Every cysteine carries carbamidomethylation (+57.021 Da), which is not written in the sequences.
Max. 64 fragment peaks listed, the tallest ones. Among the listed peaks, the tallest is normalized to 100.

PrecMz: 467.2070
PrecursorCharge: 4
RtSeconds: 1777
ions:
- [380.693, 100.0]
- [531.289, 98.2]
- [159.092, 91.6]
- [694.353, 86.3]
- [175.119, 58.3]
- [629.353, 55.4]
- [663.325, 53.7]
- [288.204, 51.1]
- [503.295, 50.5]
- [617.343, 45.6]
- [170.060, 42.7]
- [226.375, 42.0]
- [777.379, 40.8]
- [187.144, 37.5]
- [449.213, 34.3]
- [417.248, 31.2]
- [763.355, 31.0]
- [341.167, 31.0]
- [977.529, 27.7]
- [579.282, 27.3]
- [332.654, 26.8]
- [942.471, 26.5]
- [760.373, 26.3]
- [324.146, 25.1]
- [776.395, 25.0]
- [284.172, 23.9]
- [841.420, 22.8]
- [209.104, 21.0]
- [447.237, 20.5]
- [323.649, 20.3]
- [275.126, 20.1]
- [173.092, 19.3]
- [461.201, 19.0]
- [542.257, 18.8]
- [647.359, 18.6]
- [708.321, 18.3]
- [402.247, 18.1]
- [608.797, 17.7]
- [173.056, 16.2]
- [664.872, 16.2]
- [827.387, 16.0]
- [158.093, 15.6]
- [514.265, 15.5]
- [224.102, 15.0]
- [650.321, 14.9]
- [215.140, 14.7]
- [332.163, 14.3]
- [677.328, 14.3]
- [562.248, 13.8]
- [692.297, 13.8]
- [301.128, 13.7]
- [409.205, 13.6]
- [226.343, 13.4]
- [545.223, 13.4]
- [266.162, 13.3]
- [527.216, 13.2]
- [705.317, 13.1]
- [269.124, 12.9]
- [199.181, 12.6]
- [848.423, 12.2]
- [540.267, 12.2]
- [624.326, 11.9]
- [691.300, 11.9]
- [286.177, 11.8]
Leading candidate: DGTGHYLCNACGLYHK [0.90]
Mods: only the fixed ones; Formula: C79H116N24O25S2; Calculated mass: 1864.7985 Da; Matched intensity: 10%; Bond coverage: 5 of 15; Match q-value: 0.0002; Observed mass: 1864.799 Da
Peak identities:
- 173.056: b2
- 266.162: y2-H2O
- 284.172: y2
- 447.237: y3
- 545.223: b10++
- 617.343: y5
- 691.300: y11-NH3++
- 777.379: y6

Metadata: The biological source of the sample is Homo sapiens. The study tests whether a molecular glue-based PROTAC (CV2a), linking a 14-3-3/ERα stabilizer to a VHL ligand, stabilizes the 14-3-3/ERα complex in cells. MCF7 cells were treated with vehicle (DMSO) or 10 µM CV2a for 6 or 24 h, and endogenous 14-3-3 was immunoprecipitated and its interactors were profiled by label-free LC-MS/MS. The sample: strain: MCF7; material: cells; extract: pan-14-3-3 immunoprecipitation. Enzyme used for proteolysis: trypsin. MS/MS on Orbitrap Exploris 480, fragmentation by HCD.